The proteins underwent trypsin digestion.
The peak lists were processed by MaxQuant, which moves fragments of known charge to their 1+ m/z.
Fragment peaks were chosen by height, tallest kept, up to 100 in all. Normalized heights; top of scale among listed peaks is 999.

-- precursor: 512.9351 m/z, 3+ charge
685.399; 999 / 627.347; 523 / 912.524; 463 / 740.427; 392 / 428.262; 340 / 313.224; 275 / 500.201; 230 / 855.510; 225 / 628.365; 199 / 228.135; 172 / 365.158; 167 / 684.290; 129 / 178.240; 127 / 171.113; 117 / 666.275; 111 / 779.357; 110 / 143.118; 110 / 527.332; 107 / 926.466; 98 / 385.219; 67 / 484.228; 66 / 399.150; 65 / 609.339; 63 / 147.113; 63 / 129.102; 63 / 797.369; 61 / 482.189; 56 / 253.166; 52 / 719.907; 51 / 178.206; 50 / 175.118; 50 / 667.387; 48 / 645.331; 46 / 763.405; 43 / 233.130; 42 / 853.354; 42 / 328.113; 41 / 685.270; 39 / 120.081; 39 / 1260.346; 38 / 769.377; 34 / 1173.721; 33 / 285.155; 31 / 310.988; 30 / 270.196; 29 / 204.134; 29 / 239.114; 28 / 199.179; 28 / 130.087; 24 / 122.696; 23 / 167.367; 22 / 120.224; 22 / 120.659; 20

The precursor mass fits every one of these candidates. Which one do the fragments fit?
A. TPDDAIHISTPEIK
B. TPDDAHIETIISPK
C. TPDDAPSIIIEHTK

Result: C, TPDDAPSIIIEHTK. Match counts for b and y ions: 2 for A, 2 for B and 8 for C.

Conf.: 0.99
What each peak is:
| m/z | ion |
|---|---|
| 129.102 | y1-18 |
| 130.087 | y1-17 |
| 147.113 | y1 |
| 171.113 | a2 |
| 328.113 | internal PDD |
| 385.219 | y3 |
| 399.150 | internal PDDA |
| 482.189 | b5-18 |
| 500.201 | b5 |
| 609.339 | y5-18 |
| 627.347 | y5 |
| 645.331 | b12(2+) |
| 666.275 | b7-18 |
| 684.290 | b7 |
| 740.427 | y6 |
| 769.377 | a8 |
| 779.357 | b8-18 |
| 797.369 | b8 |